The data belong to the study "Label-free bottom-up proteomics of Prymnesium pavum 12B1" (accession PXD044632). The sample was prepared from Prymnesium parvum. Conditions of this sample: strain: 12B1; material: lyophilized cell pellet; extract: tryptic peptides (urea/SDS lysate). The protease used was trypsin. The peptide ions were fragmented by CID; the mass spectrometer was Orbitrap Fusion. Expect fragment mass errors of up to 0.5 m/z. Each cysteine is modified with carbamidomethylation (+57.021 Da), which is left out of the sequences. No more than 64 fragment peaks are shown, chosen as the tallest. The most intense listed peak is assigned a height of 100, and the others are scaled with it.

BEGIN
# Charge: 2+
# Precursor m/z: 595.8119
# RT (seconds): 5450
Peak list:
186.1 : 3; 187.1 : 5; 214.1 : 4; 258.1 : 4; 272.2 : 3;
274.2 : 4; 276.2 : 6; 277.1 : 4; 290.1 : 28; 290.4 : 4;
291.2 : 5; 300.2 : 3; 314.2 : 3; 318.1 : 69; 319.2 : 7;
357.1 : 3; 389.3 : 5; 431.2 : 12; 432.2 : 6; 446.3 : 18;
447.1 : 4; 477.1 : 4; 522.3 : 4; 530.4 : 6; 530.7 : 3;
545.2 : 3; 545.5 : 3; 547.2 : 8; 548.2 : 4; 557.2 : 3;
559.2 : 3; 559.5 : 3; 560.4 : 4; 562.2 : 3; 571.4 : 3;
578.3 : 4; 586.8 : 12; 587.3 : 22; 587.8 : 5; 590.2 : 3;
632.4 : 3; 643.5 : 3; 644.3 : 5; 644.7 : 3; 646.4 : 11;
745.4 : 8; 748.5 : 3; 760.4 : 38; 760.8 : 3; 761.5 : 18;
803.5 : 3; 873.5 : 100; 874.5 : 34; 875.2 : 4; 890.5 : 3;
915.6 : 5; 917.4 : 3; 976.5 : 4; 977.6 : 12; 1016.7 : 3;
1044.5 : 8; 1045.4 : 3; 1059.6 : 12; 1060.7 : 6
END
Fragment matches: 276.2 is y2 | 389.3 is y3 | 446.3 is y4 | 646.4 is y6 | 760.4 is y7 | 873.5 is y8 | 1059.6 is y9 | 318.1 is b2 | 431.2 is b3 | 545.2 is b4 | 632.4 is b5 | 745.4 is b6 | 1044.5 is b9 | 258.1 is y2-H2O | 300.2 is b2-H2O | 290.1 is a2 | 586.8 is prec-H2O^2 | 447.1 is y4 isotope | 874.5 is y8 isotope | 1045.4 is b9 isotope | 1060.7 is y9 isotope
Putative IDs:
1. MWINSLGIEK | 99%
Mods: none; Monoisotopic mass: 1189.6165 Da; Precursor error: -6.1 ppm; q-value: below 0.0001; From protein: Fimbrin (AB1Y20_004767, A0AB34IXE3); Position in protein: 565-574; Precursor neutral mass: 1189.609 Da; Order not shown by the fragments: none